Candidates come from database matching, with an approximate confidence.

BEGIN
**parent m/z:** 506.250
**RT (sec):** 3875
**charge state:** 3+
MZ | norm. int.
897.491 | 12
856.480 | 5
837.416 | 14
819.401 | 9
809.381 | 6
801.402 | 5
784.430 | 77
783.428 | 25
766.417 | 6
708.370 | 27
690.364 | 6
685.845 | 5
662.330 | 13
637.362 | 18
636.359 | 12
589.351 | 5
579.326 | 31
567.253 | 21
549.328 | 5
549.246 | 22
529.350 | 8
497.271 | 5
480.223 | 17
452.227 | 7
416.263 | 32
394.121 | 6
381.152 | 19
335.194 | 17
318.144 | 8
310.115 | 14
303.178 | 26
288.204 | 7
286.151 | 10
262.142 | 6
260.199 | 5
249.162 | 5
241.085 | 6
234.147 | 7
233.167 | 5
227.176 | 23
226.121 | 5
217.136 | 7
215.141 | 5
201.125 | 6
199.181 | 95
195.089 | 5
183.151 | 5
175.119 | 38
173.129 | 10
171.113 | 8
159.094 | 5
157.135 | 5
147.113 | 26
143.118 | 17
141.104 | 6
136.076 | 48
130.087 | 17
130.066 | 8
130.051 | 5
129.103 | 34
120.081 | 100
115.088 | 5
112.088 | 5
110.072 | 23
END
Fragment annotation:
imm(H): 110.07
imm(R-NH3): 112.09
imm(Y): 136.08
y1: 175.12
y2-NH3: 286.15
y2: 303.18
b3: 310.12
b4: 381.15
y3: 416.26
a5: 452.23
b5: 480.22
b6-H2O: 549.25
b6: 567.25
y4: 579.33
b7-H2O: 662.33
y5-H2O: 690.36
y5: 708.37
b8: 809.38
y6-H2O: 819.40
y6: 837.42
Best match: DGHAVSIEEYLQR [99%]
Mods: none; Elemental formula: C65H101N19O23; Theoretical neutral mass: 1515.7318 Da; Matched intensity: 37%; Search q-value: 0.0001; From protein: Zinc finger E-box-binding homeobox 2 (ZEB2, O60315); Species: Homo sapiens; Order not fixed by the main ion series: D1-H3
Probable second peptide in the scan: LIFSTITSK, charge 2, m/z 505.30; its peaks: y1 147.11, b2 227.18, y2 234.15, y3 335.19, y5 549.33, y6 636.36, y7 783.43

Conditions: Sample organism: Homo sapiens. Urea denaturation and sonication, DTT reduction, iodoacetamide alkylation, LysC/trypsin overnight digestion, C18 StageTip cleanup; label-free LC-MS/MS on Orbitrap instruments. Experimental condition: time: 7 h; method: label-free. The digesting enzyme was trypsin. Fragmentation: HCD.